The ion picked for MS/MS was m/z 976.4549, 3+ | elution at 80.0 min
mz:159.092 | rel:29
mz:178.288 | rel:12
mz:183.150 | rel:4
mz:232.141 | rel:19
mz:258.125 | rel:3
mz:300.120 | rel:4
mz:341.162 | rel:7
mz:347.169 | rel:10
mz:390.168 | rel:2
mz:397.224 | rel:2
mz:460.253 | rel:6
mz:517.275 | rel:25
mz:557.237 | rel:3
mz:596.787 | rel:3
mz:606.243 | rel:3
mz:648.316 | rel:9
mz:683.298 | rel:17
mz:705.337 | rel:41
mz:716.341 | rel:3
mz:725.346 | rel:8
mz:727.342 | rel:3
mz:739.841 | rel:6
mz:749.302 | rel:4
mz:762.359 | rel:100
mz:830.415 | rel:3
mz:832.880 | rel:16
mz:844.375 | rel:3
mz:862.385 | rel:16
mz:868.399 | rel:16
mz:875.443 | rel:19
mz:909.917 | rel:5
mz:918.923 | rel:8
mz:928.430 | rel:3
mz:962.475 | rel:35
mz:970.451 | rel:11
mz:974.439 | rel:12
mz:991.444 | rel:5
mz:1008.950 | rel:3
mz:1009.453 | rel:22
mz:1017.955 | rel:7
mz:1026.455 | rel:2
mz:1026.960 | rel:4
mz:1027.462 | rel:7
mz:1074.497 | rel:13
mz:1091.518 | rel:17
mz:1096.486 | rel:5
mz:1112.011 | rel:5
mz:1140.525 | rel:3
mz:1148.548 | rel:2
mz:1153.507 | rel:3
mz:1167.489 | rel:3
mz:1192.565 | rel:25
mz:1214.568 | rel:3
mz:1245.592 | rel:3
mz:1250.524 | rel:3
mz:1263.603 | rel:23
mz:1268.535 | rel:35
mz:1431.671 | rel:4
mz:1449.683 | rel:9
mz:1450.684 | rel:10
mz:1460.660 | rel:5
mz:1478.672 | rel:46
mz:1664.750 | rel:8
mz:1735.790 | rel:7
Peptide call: TPEYDE[Methyl]LFSGDPIWATESIGGMGLDGR (prob. 0.75) / PTEYDE[Methyl]LFSGDPIWATESIGGMGLDGR (prob. 0.10)
Precursor neutral mass: 2926.343 Da
What each peak is under the best match: y8 762.359, b13 1478.672, y7 705.337, b11 1268.535, y10 962.475, W immonium 159.092, y12 1192.565, y5 517.275, y13 1263.603, b8 1009.453, y9 875.443, y2 232.141, y11 1091.518, b7 862.385, y11-NH3 1074.497, parent-H2O(3+) 970.451, y3 347.169, a13 1450.684, y14 1449.683, y6 648.316, y14(2+) 725.346, b14 1664.750, b15 1735.790, y4 460.253, b9 1096.486, b13-H2O 1460.660, b8-H2O 991.444, b6 749.302, y14-H2O 1431.671, b10 1153.507, b7-H2O 844.375, y14-H2O(2+) 716.341, y13-H2O 1245.592, y16(2+) 830.415, b5 606.243, y12(2+) 596.787, b11-H2O 1250.524, int. WA 258.125, int. PIW 397.224, int. PEY 390.168

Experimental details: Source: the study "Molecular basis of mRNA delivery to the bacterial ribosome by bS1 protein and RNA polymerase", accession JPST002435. The sample was sourced from Escherichia coli. Conditions of this sample: fraction: peptide SEC fraction 6. Proteolytic enzyme: trypsin. Mass spectrometer: Orbitrap Fusion Lumos. Fragmentation method: HCD.